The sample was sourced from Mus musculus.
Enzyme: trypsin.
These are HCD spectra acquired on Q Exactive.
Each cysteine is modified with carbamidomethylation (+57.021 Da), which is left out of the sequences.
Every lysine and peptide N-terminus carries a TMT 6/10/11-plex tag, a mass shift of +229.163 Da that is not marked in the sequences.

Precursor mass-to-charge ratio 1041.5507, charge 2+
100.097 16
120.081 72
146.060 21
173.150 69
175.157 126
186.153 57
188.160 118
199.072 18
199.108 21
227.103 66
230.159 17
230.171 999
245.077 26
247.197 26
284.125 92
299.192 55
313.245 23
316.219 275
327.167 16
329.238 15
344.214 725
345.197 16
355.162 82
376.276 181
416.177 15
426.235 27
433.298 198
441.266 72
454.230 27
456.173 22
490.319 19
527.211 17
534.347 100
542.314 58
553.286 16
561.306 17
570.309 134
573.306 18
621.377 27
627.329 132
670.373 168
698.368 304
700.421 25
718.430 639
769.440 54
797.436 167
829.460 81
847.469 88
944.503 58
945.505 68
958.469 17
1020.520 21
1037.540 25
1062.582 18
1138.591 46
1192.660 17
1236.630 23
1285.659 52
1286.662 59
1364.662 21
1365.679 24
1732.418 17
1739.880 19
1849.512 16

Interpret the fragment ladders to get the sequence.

Precursor record: m/z 1041.5507 | charge 2+ | neutral mass 2081.087 Da.

In the y series, reading runs from the C-terminus and begins at water plus a proton (19.018):
y1 376.276: +357.258 = K(+229.16)
y2 433.298: +57.022 = G
y3 534.347: +101.049 = T
y4 621.377: +87.030 = S
y5 718.430: +97.053 = P
y6 847.469: +129.039 = E
y7 1037.540: +190.071 = W(+3.99)
y8 1138.591: +101.051 = T
y9 1285.659: +147.068 = F
Whole peptide (MH+) minus the last y ion: 796.44 = residues left unassigned

b ions read from the N-terminal end; the starting point is a proton (1.007):
b1 344.214: +343.207 = N with the terminal +229.16
b2 441.266: +97.052 = P
b3 570.309: +129.043 = E
b4 627.329: +57.020 = G
b5 698.368: +71.039 = A
b6 797.436: +99.068 = V
b7 944.503: +147.067 = F
b? 1364.662: +420.159 = residues left unassigned

The match is the peptide NPEGAVFTW(kyn)EPSTGK. Its calculated mass is 2081.084 Da.

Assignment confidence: fairly confident
Fragment ions:
* 120.08 = immonium F
* 199.11 = PE-CO internal
* 227.10 = PE internal
* 230.17 = whole tag
* 284.13 = PEG internal
* 316.22 = a1
* 344.21 = b1
* 355.16 = PEGA internal
* 376.28 = y1
* 433.30 = y2
* 441.27 = b2
* 454.23 = PEGAV internal
* 534.35 = y3
* 542.31 = a3
* 553.29 = b3-NH3
* 570.31 = b3
* 621.38 = y4
* 627.33 = b4
* 670.37 = a5
* 698.37 = b5
* 700.42 = y5-H2O
* 718.43 = y5
* 769.44 = a6
* 797.44 = b6
* 829.46 = y6-H2O
* 847.47 = y6
* 944.50 = b7
* 945.51 = b7 M+1
* 1020.52 = y7-NH3
* 1037.54 = y7
* 1138.59 = y8
* 1285.66 = y9
* 1286.66 = y9 M+1
* 1364.66 = b10